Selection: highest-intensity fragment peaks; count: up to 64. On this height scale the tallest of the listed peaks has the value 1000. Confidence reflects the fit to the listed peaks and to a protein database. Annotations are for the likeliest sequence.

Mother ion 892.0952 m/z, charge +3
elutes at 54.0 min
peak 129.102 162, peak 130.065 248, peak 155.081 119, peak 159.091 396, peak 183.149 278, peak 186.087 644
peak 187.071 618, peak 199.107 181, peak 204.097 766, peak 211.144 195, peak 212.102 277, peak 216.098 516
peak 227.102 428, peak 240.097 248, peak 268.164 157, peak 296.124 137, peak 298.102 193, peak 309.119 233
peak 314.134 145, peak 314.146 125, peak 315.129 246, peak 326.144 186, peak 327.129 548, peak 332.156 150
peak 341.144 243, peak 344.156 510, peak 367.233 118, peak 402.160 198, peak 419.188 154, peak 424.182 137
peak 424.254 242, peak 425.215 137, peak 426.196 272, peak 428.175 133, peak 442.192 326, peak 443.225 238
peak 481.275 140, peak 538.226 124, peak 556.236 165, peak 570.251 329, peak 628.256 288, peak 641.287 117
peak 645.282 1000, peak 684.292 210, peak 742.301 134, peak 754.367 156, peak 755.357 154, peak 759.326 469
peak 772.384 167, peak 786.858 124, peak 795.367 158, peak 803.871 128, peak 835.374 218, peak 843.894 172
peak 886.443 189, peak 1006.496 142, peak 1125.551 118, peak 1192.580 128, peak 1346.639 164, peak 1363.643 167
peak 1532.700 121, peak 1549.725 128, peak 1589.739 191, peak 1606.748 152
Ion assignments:
* 204.097 = y2
* 332.156 = y3
* 419.188 = y4
* 645.282 = y6
* 759.326 = y7
* 1125.551 = y11
* 216.098 = b2
* 344.156 = b3
* 443.225 = b4
* 772.384 = b7
* 1192.580 = b10
* 1363.643 = b12
* 1549.725 = b13
* 1606.748 = b14
* 803.871 = b14++
* 186.087 = y2-H2O
* 187.071 = y2-NH3
* 314.146 = y3-H2O
* 315.129 = y3-NH3
* 402.160 = y4-NH3
* 628.256 = y6-NH3
* 742.301 = y7-NH3
* 326.144 = b3-H2O
* 327.129 = b3-NH3
* 425.215 = b4-H2O
* 426.196 = b4-NH3
* 641.287 = b6-H2O
* 754.367 = b7-H2O
* 755.357 = b7-NH3
* 1532.700 = b13-NH3
* 795.367 = b14-NH3++
* 843.894 = b15-NH3++
* 1006.496 = b18-H2O++
* 155.081 = int(GP)
* 183.149 = int(PL-CO)
* 199.107 = int(PE-CO)
* 211.144 = int(PL)
* 212.102 = int(NP)
* 227.102 = int(PE)
* 268.164 = int(GPL)
* 296.124 = int(PES-H2O)
* 314.134 = int(PES)
* 341.144 = int(NPE)
* 367.233 = int(GPLV)
* 424.254 = int(PLVN)
* 428.175 = int(NPES)
* 442.192 = int(PESQ)
* 570.251 = int(PESQQ)
* 159.091 = immonium W
Best candidate: QSQVSELKYEGNWGPLVNPESQQG - 0.99
PTMs: none; Elemental formula: C116H176N32O41; Mass error: -1.2 ppm; Intensity explained: 82%; Cleavages seen: 13 of 23; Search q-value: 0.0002; Protein: Glycinin G4 (GY4, P02858); Observed mass: 2673.264 Da; Residues whose order the peaks leave open: Q1-S2, S5-L7, K8-E10, G11-N12, P15-V17, P19-E20, Q23-G24

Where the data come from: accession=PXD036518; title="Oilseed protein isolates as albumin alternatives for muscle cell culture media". The digesting enzyme was trypsin. Instrument and fragmentation method: Orbitrap Exploris 480, HCD.